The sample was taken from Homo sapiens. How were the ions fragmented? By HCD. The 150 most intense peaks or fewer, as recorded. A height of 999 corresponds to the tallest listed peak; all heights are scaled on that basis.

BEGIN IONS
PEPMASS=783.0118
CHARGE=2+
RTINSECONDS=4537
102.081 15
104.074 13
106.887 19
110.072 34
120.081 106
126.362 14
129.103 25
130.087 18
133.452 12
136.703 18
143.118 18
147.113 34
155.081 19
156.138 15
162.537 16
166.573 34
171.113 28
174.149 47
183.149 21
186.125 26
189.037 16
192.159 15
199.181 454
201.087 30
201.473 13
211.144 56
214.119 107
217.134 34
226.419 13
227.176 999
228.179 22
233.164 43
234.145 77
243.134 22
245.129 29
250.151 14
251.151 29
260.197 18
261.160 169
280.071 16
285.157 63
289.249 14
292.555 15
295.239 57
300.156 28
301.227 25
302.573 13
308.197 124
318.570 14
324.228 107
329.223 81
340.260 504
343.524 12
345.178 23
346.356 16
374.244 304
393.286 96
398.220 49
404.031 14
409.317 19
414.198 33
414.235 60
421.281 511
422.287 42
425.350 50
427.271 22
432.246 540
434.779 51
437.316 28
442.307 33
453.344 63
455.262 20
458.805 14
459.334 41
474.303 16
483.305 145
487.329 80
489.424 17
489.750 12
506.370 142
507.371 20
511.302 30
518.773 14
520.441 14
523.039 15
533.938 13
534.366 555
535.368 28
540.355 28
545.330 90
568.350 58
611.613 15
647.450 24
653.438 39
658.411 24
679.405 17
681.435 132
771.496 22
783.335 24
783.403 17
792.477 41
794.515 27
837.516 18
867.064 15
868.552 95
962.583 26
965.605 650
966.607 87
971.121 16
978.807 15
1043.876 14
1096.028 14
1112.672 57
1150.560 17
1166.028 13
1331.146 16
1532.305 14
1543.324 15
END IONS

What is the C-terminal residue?
K, lysine.

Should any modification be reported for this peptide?
No, none to report.

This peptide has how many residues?
It has 14 residues.

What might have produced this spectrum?
LIILFPPLLIPTSK
Est. probability: 99%
Runners-up: none

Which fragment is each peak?
- y(1), 147.113
- y(2), 234.145
- y(4), 432.246
- y(5), 545.330
- y(6), 658.411
- y(7), 771.496
- y(8), 868.552
- y(8)^2, 434.779
- y(9), 965.605
- y(9)^2, 483.305
- y(10), 1112.672
- b(2), 227.176
- b(3), 340.260
- b(4), 453.344
- b(7), 794.515
- y(1)-H2O, 129.103
- y(1)-NH3, 130.087
- y(4)-H2O, 414.235
- y(9)-H2O^2, 474.303
- a(2), 199.181
- a(4), 425.350
- internal PL-CO, 183.149
- internal PL, 211.144
- internal FP-CO, 217.134
- internal LF-CO, 233.164
- internal FP, 245.129
- internal LF, 261.160
- internal PPL, 308.197
- internal PLL, 324.228
- internal ILF, 374.244
- internal PPLL, 421.281
- internal PLLI, 437.316
- internal LFPP, 455.262
- internal IILF, 487.329
- internal PPLLI, 534.366
- imm F, 120.081
- b(2) 13C, 228.179
- internal PPLL 13C, 422.287
- internal PPLLI 13C, 535.368
- y(9) 13C, 966.607

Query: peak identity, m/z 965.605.
At m/z 965.605 the ion is y(9), which denotes the last 9 residues (PPLLIPTSK), charge 1+.

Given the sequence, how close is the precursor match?
The calculated m/z comes out at 783.0075, for an error of +5.5 ppm.